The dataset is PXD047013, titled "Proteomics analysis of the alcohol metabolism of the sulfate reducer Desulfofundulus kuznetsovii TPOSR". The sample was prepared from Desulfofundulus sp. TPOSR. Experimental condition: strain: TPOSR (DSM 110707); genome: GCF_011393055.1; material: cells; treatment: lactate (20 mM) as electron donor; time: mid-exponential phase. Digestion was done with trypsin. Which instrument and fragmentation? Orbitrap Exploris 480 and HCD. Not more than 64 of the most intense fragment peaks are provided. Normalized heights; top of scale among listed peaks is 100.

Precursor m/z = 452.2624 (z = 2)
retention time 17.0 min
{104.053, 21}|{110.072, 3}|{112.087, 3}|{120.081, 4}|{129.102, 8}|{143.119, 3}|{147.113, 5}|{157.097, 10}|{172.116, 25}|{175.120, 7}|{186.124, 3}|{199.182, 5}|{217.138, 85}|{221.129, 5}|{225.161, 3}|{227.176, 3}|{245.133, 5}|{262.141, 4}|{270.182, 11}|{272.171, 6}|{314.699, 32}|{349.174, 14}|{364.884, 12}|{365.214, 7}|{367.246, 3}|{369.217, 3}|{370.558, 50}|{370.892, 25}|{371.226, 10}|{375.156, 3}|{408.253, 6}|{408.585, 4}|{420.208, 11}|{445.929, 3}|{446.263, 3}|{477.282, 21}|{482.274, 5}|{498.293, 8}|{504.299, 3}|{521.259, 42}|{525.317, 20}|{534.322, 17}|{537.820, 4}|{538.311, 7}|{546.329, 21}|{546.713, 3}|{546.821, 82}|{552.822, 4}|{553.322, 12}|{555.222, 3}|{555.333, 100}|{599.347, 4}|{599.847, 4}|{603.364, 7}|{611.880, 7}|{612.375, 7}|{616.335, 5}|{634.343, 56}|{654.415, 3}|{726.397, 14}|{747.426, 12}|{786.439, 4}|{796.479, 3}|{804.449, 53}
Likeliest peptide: VGILTASDK
Confidence: secure
Alternatives: none in contention
Error: +3.3 ppm
Cleavages seen: 8 of 8
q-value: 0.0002
Neutral mass: 902.510 Da
Order not fixed by the main ion series: none
Fragment ions:
m/z 147.11: y1
m/z 262.14: y2
m/z 349.17: y3
m/z 420.21: y4
m/z 521.26: y5
m/z 634.34: y6
m/z 747.43: y7
m/z 804.45: y8
m/z 157.10: b2
m/z 270.18: b3
m/z 616.34: y6-H2O
m/z 365.21: y7-H2O++
m/z 786.44: y8-H2O
m/z 129.10: a2